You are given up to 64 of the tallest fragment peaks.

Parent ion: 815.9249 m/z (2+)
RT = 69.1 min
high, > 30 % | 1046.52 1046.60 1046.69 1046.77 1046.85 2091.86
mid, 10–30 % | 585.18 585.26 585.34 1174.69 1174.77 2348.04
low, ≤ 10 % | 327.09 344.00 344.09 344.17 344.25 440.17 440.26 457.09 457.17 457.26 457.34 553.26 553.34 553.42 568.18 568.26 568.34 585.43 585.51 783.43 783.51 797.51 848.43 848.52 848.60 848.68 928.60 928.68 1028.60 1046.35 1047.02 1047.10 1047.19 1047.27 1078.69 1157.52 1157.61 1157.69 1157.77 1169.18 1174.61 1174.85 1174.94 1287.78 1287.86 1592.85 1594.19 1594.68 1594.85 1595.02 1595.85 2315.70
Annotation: 327.09 b3-NH3, 344.09 b3, 440.26 b4-NH3, 457.17 b4, 553.34 y5, 568.26 b5-NH3, 585.26 b5, 783.43 b7, 848.52 y8, 1028.60 y10-H2O, 1046.69 y10, 1078.69 b10, 1157.69 y11-NH3, 1174.77 y11, 1287.86 y12
Rank 1: NNDLQPTPVVSFATK (highly likely, 90%)
Mods: none | Molecular formula: C72H115N19O24 | Calculated monoisotopic mass: 1629.8362 Da | Cleavages seen: 5 of 14 | From protein: Phosphoglucomutase/phosphomannomutase, C-terminal domain protein (TS59_0910, A0AAE2EHG0) | Residues: 122-136

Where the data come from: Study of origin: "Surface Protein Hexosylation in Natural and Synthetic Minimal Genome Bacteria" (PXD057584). Organisms in this study: Mycoplasmoides genitalium G37 and Mycoplasma mycoides subsp. capri str. GM12. Recorded for this sample: strain: JCVI-Syn3A; material: membrane-enriched cell fraction; genotype: synthetic minimal genome; medium: SP4 medium with 3 mg/mL maltose; time: stationary phase; extract: trypsin/Lys-C digest, C18 cleanup. enzyme=trypsin. Instrument for these spectra: LTQ Orbitrap Velos Pro. Low-resolution MS/MS; allow 0.5 m/z on fragment masses.